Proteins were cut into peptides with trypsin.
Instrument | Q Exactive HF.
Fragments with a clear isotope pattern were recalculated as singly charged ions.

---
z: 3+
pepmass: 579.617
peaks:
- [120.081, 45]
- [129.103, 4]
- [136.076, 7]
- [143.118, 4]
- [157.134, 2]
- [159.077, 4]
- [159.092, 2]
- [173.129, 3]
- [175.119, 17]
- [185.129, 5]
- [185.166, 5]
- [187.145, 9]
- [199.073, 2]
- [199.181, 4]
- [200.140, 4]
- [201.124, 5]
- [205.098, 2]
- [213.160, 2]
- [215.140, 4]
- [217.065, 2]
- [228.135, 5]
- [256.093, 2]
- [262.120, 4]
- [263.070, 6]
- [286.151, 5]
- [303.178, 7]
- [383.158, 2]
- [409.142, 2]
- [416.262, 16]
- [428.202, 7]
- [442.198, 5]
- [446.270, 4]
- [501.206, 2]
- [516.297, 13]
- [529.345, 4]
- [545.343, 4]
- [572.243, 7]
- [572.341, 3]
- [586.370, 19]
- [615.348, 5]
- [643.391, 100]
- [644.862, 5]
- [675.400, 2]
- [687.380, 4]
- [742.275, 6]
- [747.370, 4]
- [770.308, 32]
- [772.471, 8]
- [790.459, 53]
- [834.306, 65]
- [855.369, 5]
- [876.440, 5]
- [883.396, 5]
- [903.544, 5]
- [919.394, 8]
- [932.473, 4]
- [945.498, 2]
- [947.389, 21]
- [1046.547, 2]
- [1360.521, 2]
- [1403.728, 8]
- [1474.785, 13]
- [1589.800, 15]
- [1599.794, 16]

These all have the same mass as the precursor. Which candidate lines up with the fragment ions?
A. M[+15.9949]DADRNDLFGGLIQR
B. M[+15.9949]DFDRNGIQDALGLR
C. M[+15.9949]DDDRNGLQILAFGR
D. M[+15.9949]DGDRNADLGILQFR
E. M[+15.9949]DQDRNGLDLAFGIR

Answer: A (M[+15.9949]DADRNDLFGGLIQR). Matching b and y ions: 15 for A, 5 for B, 4 for C, 4 for D and 4 for E.

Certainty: 99%
Fragment annotation: imm. F at 120.081, y1 at 175.119, b2-CH4SO at 199.073, int. FG at 205.098, int. GGL at 228.135, int. FGG at 262.120, b2 at 263.070, y2-NH3 at 286.151, y2 at 303.178, b7-NH3 2+ at 409.142, y3 at 416.262, int. DRND at 501.206, y4 at 529.345, y5 at 586.370, y6 at 643.391, y11 2+ at 644.862, b7-CH4SO at 770.308, y7 at 790.459, b7 at 834.306, b8-CH4SO at 883.396, y8 at 903.544, a8 at 919.394, b8 at 947.389, y12 at 1403.728, y13 at 1474.785, y14 at 1589.800